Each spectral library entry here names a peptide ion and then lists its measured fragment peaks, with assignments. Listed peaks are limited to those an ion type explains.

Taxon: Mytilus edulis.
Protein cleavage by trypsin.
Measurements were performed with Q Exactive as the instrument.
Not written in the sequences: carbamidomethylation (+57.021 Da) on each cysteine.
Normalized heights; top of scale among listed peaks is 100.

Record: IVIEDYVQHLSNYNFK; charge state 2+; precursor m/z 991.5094
136.075 | 29% "imm Y"
185.164 | 88% "a2"
213.159 | 100% "b2"
215.138 | 14% "internal IE-CO"
243.133 | 20% "internal IE"
278.112 | 15% "internal NY"
294.182 | 19% "y2"
408.222 | 20% "y3"
570.314 | 20% "b5"
571.285 | 26% "y4"
772.352 | 72% "y6"
885.432 | 97% "y7"
1022.501 | 74% "y8"
1133.545 | 54% "y9-NH3"
1150.561 | 20% "y9"
1412.709 | 22% "y11"
Confidence: 99%

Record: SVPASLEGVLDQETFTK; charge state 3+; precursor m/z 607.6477
129.102 | 28% "y1-H2O"
130.085 | 9% "y1-NH3"
147.112 | 21% "y1"
159.112 | 88% "a2"
169.096 | 24% "b2-H2O"
173.128 | 10% "internal SL-CO"
187.107 | 20% "b2"
201.123 | 20% "internal SL"
229.118 | 12% "internal LD"
238.118 | 21% "internal PAS-H2O"
243.133 | 12% "internal LE"
244.091 | 14% "internal DQ"
248.159 | 27% "y2"
249.122 | 9% "internal TF"
256.128 | 38% "internal PAS"
369.214 | 16% "internal PASL"
395.228 | 22% "y3"
496.276 | 41% "y4"
498.254 | 23% "internal PASLE"
555.276 | 42% "internal PASLEG"
625.318 | 30% "y5"
736.352 | 31% "y6-NH3"
753.376 | 39% "y6"
851.383 | 12% "y7-NH3"
868.403 | 100% "y7"
963.477 | 11% "y8-H2O"
981.485 | 51% "y8"
1137.569 | 19% "y10"
1266.623 | 13% "y11"
Confidence: 99%

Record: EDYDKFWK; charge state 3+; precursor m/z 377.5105
84.045 | 47% "imm E-H2O"
84.081 | 50% "imm K-NH3"
88.040 | 10% "imm D"
102.055 | 8% "a1"
120.081 | 33% "imm F"
129.102 | 54% "y1-H2O"
130.086 | 17% "y1-NH3"
136.076 | 100% "imm Y"
147.113 | 20% "y1"
159.091 | 14% "imm W"
227.066 | 7% "b2-H2O"
244.129 | 6% "internal DK"
251.102 | 24% "internal DY-CO"
279.098 | 4% "internal DY"
296.169 | 7% "y4-NH3++"
306.160 | 7% "internal FW-CO"
316.165 | 5% "y2-NH3"
333.191 | 21% "y2"
334.154 | 8% "internal FW"
362.195 | 9% "y5++"
391.197 | 6% "internal DKF"
443.725 | 8% "y6++"
480.260 | 19% "y3"
608.354 | 6% "y4"
723.380 | 14% "y5"
Confidence: 99%

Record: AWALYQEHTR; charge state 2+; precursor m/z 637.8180
101.071 | 12% "imm Q"
102.055 | 20% "imm E"
110.071 | 39% "imm H"
136.075 | 40% "imm Y"
159.091 | 13% "imm W"
175.119 | 35% "y1"
230.129 | 40% "a2"
258.123 | 65% "b2"
276.167 | 14% "y2"
329.159 | 42% "b3"
413.224 | 17% "y3"
417.197 | 10% "y6++"
524.249 | 6% "y4-H2O"
542.268 | 20% "y4"
670.326 | 38% "y5"
816.360 | 6% "y6-NH3"
833.391 | 77% "y6"
946.470 | 56% "y7"
1017.509 | 100% "y8"
Confidence: 99%